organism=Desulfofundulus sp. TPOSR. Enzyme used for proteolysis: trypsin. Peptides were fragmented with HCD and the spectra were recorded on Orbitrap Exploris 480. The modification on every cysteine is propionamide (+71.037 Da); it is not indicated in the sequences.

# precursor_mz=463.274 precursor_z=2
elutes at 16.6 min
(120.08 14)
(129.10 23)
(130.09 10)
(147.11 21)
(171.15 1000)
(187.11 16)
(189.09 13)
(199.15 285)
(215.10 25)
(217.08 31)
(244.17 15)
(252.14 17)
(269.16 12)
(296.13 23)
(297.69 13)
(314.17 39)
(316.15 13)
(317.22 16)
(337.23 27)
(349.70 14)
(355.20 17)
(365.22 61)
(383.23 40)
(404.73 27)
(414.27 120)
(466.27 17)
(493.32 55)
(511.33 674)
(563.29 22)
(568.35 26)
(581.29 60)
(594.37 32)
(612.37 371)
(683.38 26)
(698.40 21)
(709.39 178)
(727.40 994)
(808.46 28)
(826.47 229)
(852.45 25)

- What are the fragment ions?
  147.11 y1
317.22 y3
414.27 y4
511.33 y5
612.37 y6
727.40 y7
826.47 y8
199.15 b2
314.17 b3
129.10 y1-H2O
130.09 y1-NH3
594.37 y6-H2O
297.69 y6-H2O^2
709.39 y7-H2O
355.20 y7-H2O^2
808.46 y8-H2O
404.73 y8-H2O^2
171.15 a2
187.11 internal VD-CO
189.09 internal DT-CO
215.10 internal VD
217.08 internal DT
252.14 internal PPG
316.15 internal VDT
365.22 internal PPGI

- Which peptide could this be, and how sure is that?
  VVDTPPGIK
Conf.: 99%

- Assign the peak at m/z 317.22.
  Peak m/z 317.22 -> y3: the last 3 residues (GIK), charge 1+.

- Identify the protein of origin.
  Elongation factor P (efp, A0A1M6GIG3, Desulfofundulus thermosubterraneus), residues 133 to 141.